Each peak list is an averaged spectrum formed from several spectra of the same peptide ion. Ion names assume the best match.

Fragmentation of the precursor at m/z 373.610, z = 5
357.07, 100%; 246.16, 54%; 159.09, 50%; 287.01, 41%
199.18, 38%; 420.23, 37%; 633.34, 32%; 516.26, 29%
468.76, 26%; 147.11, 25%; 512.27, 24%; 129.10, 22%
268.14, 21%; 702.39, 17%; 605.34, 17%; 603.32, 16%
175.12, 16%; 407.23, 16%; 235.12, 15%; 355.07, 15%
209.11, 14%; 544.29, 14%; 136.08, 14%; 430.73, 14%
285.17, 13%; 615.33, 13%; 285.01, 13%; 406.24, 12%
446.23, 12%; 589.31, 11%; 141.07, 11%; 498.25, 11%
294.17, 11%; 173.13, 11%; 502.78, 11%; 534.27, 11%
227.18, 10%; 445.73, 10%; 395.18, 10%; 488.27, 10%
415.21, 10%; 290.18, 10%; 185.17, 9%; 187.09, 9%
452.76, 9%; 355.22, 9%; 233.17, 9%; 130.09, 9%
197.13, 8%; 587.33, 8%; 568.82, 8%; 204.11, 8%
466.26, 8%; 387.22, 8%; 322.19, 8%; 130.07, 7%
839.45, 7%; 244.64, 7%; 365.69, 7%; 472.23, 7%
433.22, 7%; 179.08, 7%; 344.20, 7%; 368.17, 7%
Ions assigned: 175.12 y1 | 246.16 y2 | 603.32 y5 | 702.39 y6 | 839.45 y7 | 420.23 y7^2 | 468.76 y8^2 | 512.27 y9^2 | 568.82 y10^2 | 268.14 b2 | 415.21 b3 | 516.26 b4 | 615.33 b5 | 498.25 b4-H2O | 387.22 a3 | 488.27 a4 | 587.33 a5
Suggested sequence: E[Glu->pyro-Glu]RFTVLISPHVNKDAR, probability 99%
Mods: cyclisation to pyroglutamate on E1 | Share of listed intensity explained: 30% | Bonds covered: 12 of 15 | Protein match: Small ribosomal subunit protein uS10 (rpsJ, P0A7R5) | Location: 47-62 | Protein's organism: Escherichia coli

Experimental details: Species sampled: Escherichia coli. Spectra were acquired by HCD fragmentation.